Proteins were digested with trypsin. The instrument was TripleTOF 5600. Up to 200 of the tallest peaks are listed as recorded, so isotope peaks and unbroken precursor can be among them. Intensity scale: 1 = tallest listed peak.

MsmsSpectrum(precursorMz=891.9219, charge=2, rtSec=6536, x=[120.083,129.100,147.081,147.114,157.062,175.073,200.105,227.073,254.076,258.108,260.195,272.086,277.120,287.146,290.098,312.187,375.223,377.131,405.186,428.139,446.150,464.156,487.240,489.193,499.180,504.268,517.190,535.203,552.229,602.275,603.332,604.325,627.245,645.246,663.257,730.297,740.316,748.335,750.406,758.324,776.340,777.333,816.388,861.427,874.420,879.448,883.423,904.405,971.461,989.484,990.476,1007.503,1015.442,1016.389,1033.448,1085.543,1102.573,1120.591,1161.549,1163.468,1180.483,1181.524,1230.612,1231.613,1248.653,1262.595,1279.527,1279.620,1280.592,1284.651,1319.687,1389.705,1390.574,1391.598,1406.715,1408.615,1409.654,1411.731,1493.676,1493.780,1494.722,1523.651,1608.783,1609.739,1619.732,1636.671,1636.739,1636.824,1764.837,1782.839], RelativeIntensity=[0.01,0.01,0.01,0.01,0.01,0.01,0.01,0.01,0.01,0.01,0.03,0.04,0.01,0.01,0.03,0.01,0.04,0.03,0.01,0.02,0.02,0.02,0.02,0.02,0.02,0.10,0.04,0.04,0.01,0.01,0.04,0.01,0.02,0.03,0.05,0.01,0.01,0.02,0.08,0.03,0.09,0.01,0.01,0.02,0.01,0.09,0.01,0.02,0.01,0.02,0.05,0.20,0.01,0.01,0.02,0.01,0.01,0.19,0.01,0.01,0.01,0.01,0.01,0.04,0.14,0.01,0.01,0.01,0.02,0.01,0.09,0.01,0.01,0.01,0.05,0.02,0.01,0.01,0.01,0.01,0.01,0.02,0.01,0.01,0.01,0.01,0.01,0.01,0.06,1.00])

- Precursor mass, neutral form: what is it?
  Using (m/z − 1.00728) × 2, the mass is 1781.829 Da.

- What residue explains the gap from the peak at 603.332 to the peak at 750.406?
  The spacing of 147.074 matches phenylalanine (F), whose residue mass is 147.068.

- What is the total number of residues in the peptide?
  The peptide is 16 residues long.

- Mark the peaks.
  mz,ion
147.11,y_1
260.20,y_2
375.22,y_3
504.27,y_4
603.33,y_5
750.41,y_6
879.45,y_7
1007.50,y_8
1120.59,y_9
1248.65,y_10
1319.69,y_11
1406.72,y_12
1608.78,y_14
175.07,b_2
290.10,b_3
377.13,b_4
464.16,b_5
535.20,b_6
663.26,b_7
776.34,b_8
904.41,b_9
1033.45,b_10
1408.62,b_13
1523.65,b_14
1636.74,b_15
487.24,y_4-NH3
861.43,y_7-H2O
989.48,y_8-H2O
990.48,y_8-NH3
1102.57,y_9-H2O
1231.61,y_10-NH3
1389.71,y_12-NH3
157.06,b_2-H2O
272.09,b_3-H2O
446.15,b_5-H2O
517.19,b_6-H2O
645.25,b_7-H2O
758.32,b_8-H2O
1015.44,b_10-H2O
1163.47,b_11-NH3
1391.60,b_13-NH3
1619.73,b_15-NH3
883.42,precursor-NH3++
1782.84,precursor
200.11,AQ internal
258.11,QE internal
277.12,EF internal
120.08,immonium F

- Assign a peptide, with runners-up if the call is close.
  #1 SSDSSAQIQEFVEDLK 99%